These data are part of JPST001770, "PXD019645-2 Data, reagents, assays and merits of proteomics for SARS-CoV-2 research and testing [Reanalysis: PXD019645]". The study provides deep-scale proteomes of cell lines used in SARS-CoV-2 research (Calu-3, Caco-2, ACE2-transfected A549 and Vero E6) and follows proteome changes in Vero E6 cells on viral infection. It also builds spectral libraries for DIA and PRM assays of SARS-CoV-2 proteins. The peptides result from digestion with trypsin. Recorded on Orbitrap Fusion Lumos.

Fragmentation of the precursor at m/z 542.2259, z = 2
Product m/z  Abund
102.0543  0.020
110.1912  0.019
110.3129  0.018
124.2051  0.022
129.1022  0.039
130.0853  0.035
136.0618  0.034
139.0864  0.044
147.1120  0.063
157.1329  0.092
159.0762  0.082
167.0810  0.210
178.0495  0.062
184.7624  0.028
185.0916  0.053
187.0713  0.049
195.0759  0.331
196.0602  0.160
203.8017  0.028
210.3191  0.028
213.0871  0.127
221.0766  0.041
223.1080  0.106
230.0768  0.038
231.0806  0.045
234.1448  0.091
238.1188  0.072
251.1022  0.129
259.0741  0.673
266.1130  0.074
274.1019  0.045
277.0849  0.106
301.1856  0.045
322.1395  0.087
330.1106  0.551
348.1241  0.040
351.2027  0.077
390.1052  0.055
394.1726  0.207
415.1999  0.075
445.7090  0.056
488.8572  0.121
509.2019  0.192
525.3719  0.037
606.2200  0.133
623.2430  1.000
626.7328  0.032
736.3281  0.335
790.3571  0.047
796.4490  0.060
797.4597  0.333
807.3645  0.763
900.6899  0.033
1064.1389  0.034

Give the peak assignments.
a1 102.0543, y1-H2O 129.1022, y1-NH3 130.0853, y1 147.1120, b2-CH4SO 213.0871, int. ND 230.0768, y2 234.1448, b2-H2O 259.0741, b2 277.0849, b3-H2O 330.1106, b3 348.1241, int. NDC[+57.0215] 390.1052, y3 394.1726, y4 509.2019, y5-NH3 606.2200, y5 623.2430, y6 736.3281, y7 807.3645

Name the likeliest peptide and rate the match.
EM[+15.9949]AINDC[+57.0215]SK, confident, 99%

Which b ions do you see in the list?
b2 and b3.

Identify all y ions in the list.
y1, y2, y3, y4, y5, y6 and y7.

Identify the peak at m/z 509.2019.
mz=509.2019; ion=y4; description=the last 4 residues (DCSK), charge 1+

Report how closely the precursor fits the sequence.
0.0 ppm, based on a calculated m/z of 542.2259.